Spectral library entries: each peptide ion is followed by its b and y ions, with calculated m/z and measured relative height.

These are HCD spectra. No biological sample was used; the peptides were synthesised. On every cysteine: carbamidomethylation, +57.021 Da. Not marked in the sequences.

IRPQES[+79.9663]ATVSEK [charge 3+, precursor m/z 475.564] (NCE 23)
801.339|12% = y7
656.301|30% = y11++
634.341|21% = y6
624.346|22% = b5
578.250|100% = y10++
563.304|75% = y5
495.304|37% = b4
482.218|14% = b8++
465.694|9% = y8++
462.256|70% = y4
363.187|64% = y3
317.674|6% = y6++
312.677|19% = b5++
282.155|12% = y5++
276.155|9% = y2
270.192|65% = b2
248.156|6% = b4++
147.113|13% = y1

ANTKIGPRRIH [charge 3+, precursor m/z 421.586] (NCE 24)
596.357|21% = y10++
554.341|2% = b10++
539.336|100% = y9++
497.799|1% = b9++
488.812|31% = y8++
425.262|12% = y3
424.764|32% = y7++
368.222|16% = y6++
287.135|4% = b3
186.087|30% = b2
156.077|2% = y1

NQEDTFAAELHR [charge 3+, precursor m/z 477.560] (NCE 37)
1059.522|3% = y9
944.495|5% = y8
843.447|20% = y7
735.294|1% = b6
696.379|91% = y6
625.342|100% = y5
588.226|6% = b5
554.305|63% = y4
530.265|2% = y9++
487.178|5% = b4
472.751|2% = y8++
425.262|65% = y3
422.227|10% = y7++
372.151|6% = b3
348.693|16% = y6++
313.174|20% = y5++
312.178|41% = y2
277.656|4% = y4++
243.109|20% = b2
213.135|7% = y3++
175.119|58% = y1
156.593|5% = y2++

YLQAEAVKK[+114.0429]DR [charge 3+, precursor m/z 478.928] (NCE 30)
1030.564|7% = y8
959.527|8% = y7
830.484|10% = y6
759.447|9% = y5
660.379|23% = y4
636.357|56% = y10++
579.815|100% = y9++
532.284|16% = y3
515.786|60% = y8++
480.267|14% = y7++
415.746|14% = y6++
405.213|3% = b3
380.227|6% = y5++
330.693|5% = y4++
290.146|5% = y2
277.155|17% = b2
175.119|9% = y1

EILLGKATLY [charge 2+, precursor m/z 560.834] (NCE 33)
939.587|4% = b9
878.535|47% = y8
826.503|9% = b8
765.451|60% = y7
725.456|5% = b7
652.366|98% = y6
595.345|12% = y5
356.218|28% = b3
295.165|15% = y2
243.134|75% = b2
182.081|100% = y1

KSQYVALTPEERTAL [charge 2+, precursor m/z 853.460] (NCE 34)
1577.817|24% = y14
1490.785|9% = y13
1362.726|34% = y12
1199.663|53% = y11
1100.595|100% = y10
1029.557|46% = y9
916.473|53% = y8
891.493|5% = b8
815.426|66% = y7
790.446|7% = b7
718.373|2% = y6
701.870|1% = b12++
677.362|7% = b6
606.325|14% = b5
589.330|30% = y5
507.256|10% = b4
460.288|14% = y4
344.193|10% = b3
216.134|9% = b2

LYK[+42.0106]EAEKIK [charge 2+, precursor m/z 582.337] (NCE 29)
1050.583|17% = y8
1017.562|18% = b8
904.477|10% = b7
887.520|100% = y7
776.383|10% = b6
717.414|60% = y6
647.340|5% = b5
588.372|28% = y5
576.303|6% = b4
525.795|91% = y8++
517.334|7% = y4
447.260|27% = b3
444.263|50% = y7++
388.292|12% = y3
277.155|18% = b2
260.197|11% = y2
147.113|24% = y1

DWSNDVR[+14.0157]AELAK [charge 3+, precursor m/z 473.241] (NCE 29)
915.526|1% = y8
800.499|1% = y7
651.844|1% = y11++
558.804|100% = y10++
531.314|1% = y5
515.288|10% = y9++
458.267|3% = y8++
400.753|23% = y7++
331.234|3% = y3
302.114|7% = b2
218.150|6% = y2
147.113|9% = y1

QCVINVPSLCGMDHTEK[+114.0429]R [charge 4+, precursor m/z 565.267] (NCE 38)
1247.526|32% = y9
1087.495|56% = y8
1030.474|20% = y7
899.433|50% = y6
784.406|98% = y5
772.851|100% = y12++
724.324|61% = y11++
714.360|14% = b6
680.808|36% = y10++
647.347|65% = y4
624.266|89% = y9++
615.292|79% = b5
546.299|28% = y3
544.251|31% = y8++
501.249|34% = b4
417.257|52% = y2
388.165|58% = b3
289.096|50% = b2
175.119|55% = y1

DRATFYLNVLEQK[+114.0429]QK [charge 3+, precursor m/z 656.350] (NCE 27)
1322.674|3% = b11
1213.690|2% = y9
1193.631|6% = b10
1100.606|20% = y8
1080.547|37% = b9
986.563|20% = y7
981.479|89% = b8
910.968|2% = b14++
887.495|100% = y6
867.436|51% = b7
846.939|3% = b13++
774.410|86% = y5
754.352|76% = b6
661.841|1% = b11++
645.368|32% = y4
607.349|2% = y9++
597.319|2% = b10++
591.289|27% = b5
550.807|5% = y8++
540.777|29% = b9++
517.309|19% = y3
493.785|6% = y7++
491.243|23% = b8++
444.251|17% = y6++
434.222|15% = b7++
387.709|3% = y5++
377.680|8% = b6++
323.188|1% = y4++
275.171|5% = y2
147.113|7% = y1